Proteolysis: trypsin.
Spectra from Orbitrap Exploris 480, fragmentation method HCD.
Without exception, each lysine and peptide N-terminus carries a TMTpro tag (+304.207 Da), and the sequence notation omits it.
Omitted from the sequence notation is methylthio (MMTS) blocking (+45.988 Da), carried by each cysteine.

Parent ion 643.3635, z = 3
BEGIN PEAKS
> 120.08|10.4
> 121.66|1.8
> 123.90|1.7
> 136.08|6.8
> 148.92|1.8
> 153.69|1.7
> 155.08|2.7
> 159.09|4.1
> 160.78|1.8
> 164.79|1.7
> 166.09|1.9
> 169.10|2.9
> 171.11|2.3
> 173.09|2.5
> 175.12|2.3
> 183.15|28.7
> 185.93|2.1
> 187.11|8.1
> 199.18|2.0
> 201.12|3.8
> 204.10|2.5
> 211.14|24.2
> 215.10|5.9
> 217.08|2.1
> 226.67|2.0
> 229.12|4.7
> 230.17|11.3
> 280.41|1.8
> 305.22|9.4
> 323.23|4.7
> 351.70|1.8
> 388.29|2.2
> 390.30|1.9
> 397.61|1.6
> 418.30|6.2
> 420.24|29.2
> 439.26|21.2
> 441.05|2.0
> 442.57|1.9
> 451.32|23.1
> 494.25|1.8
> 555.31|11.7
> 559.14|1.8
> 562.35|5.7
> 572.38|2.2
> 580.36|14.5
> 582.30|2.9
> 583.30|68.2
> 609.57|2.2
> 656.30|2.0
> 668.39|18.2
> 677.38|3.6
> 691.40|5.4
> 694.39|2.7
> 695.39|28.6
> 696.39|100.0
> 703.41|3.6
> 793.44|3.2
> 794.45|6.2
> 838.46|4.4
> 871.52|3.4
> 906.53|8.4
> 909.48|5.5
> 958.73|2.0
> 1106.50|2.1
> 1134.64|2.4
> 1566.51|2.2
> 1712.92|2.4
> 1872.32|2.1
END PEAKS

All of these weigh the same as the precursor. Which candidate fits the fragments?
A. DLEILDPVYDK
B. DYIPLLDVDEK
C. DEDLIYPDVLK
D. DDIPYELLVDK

B, that is, DYIPLLDVDEK. b and y ions matched: 2 for A, 11 for B, 2 for C and 2 for D.

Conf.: very strong
Fragment matches:
y(1) +K 451.32
y(2) +E 580.36
y(3) +D 695.39
y(4) +V 794.45
y(5) +D 909.48
b(1) +D 420.24
b(2) +Y 583.30
b(3) +I 696.39
b(4) +P 793.44
b(5) +L 906.53
b(7) +LD 1134.64
y(2)-H2O 562.35
y(3)-H2O 677.38
a(2) 555.31
a(3) 668.39
internal IP-CO 183.15
internal DV-CO 187.11
internal LD-CO 201.12
internal IP 211.14
internal DV 215.10
internal LD 229.12
internal PLLD 439.26
Imm-Y 136.08
whole tag 305.22